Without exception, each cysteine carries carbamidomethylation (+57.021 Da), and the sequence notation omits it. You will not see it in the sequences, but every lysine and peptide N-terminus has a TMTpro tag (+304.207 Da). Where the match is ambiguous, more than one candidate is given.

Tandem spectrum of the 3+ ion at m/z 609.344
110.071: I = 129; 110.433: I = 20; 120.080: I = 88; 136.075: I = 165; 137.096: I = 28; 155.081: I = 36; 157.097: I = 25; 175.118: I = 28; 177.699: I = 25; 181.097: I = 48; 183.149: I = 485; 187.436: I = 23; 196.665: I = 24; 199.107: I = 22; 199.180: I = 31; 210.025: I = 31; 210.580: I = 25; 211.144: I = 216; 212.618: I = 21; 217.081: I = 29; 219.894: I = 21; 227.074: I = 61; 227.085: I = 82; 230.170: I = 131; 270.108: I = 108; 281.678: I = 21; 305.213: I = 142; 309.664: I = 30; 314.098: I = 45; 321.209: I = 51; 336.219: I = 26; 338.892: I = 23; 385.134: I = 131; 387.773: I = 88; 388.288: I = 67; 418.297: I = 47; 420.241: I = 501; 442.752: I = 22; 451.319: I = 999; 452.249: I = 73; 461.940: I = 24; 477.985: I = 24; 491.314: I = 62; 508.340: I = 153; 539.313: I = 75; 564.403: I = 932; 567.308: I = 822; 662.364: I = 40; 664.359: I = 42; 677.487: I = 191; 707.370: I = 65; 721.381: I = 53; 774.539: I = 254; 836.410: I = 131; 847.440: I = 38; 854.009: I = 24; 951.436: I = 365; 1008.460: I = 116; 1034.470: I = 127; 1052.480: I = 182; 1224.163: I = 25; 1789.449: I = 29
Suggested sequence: DFPGDDTPIIK - 0.99
PTMs: only the fixed ones
Explained intensity: 76%
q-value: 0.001
Measured neutral mass: 1825.010 Da
Cleavage: one end was not made by the enzyme
Order not fixed by the main ion series: none
Peak labels:
- F immonium, 120.08
- int(PG), 155.08
- int(TP-H2O), 181.10
- int(PI-CO), 183.15
- int(TP), 199.11
- int(PI), 211.14
- int(DT), 217.08
- int(PGD), 270.11
- intact tag, 305.21
- int(PGDD), 385.13
- y4++, 387.77
- b1, 420.24
- y1, 451.32
- a2, 539.31
- y2, 564.40
- b2, 567.31
- b3, 664.36
- y3, 677.49
- b4, 721.38
- y4, 774.54
- b5, 836.41
- b6, 951.44
- b7-H2O, 1034.47
- b7, 1052.48

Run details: The peptides come from proteins digested with trypsin. Recorded on Orbitrap Exploris 480. Processing: isotope clusters collapsed and converted to charge 1; other peaks left as measured.